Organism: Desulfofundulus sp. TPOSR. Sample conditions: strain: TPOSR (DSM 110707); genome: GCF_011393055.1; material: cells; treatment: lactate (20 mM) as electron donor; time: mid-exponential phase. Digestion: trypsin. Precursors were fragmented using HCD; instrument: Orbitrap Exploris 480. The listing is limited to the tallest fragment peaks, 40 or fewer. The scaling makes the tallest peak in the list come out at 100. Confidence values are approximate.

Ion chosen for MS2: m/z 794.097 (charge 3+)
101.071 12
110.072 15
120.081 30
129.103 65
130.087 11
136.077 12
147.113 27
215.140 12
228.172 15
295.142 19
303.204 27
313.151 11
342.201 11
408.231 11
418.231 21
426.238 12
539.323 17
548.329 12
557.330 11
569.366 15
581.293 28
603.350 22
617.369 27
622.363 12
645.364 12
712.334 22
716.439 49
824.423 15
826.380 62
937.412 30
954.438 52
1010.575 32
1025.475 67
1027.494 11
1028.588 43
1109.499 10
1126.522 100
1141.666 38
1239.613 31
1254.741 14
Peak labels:
- y(1), 147.113
- y(3), 303.204
- y(4), 418.231
- y(5), 581.293
- y(6), 712.334
- y(7), 826.380
- y(8), 954.438
- y(9), 1025.475
- y(10), 1126.522
- y(11), 1239.613
- b(2), 228.172
- b(5), 569.366
- b(6), 716.439
- b(10), 1028.588
- b(11), 1141.666
- b(12), 1254.741
- y(1)-H2O, 129.103
- y(1)-NH3, 130.087
- y(8)-NH3, 937.412
- y(10)-NH3, 1109.499
- b(10)-H2O, 1010.575
- int(TL), 215.140
- int(PGGT), 313.151
- int(VEL), 342.201
- int(PGGTL), 426.238
- int(PGGTLL), 539.323
- immonium Q, 101.071
- immonium F, 120.081
- immonium Y, 136.077
What it could be: {"VKVELFPGGTLLTAQNMYDGVK": "99%"}
Mods: none | Formula: C108H174N26O32S | Calculated monoisotopic mass: 2379.2508 Da | Cleavages seen: 14 of 21 | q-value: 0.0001 | Source protein: TRAP-type C4-dicarboxylate transport system, substrate-binding protein (SAMN02745219_00230, A0A1M6APT6) | Protein positions: 76-97 | Neutral mass: 2379.269 Da